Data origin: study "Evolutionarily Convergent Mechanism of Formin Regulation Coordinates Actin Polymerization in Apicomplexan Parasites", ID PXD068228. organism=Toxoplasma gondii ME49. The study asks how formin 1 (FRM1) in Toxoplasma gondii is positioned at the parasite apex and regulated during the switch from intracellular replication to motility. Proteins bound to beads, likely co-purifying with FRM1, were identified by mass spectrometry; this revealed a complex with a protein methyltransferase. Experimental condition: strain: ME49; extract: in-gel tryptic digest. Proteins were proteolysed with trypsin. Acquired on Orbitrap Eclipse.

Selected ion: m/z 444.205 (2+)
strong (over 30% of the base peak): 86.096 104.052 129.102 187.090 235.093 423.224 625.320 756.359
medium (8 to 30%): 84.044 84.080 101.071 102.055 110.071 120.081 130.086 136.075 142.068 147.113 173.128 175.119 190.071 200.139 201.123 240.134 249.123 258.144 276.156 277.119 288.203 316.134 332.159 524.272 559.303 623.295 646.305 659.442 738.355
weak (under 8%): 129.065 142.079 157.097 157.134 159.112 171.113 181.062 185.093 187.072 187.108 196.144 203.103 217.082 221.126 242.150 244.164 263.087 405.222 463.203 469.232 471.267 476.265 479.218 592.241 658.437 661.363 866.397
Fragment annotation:
147.113 → y1 +K
276.156 → y2 +E
423.224 → y3 +F
524.272 → y4 +T
625.320 → y5 +T
756.359 → y6 +M
263.087 → b2 +MM
129.102 → y1-H2O
130.086 → y1-NH3
258.144 → y2-H2O
738.355 → y6-H2O
235.093 → a2
185.093 → internal TT-H2O
203.103 → internal TT
221.126 → internal TF-CO
249.123 → internal TF
277.119 → internal FE
479.218 → internal TTFE
84.044 → imm(E-H2O)
84.080 → imm(K-NH3)
102.055 → imm(E)
104.052 → imm(M)
120.081 → imm(F)
Likeliest peptide: MMTTFEK - firm
Mods: none; Monoisotopic mass: 886.3929 Da; Backbone bonds with an ion: 6 of 6; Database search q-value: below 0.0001; Protein match: Transmembrane protein (TGME49_212300, S8G5E3); Residues: 309-315; Precursor neutral mass: 886.395 Da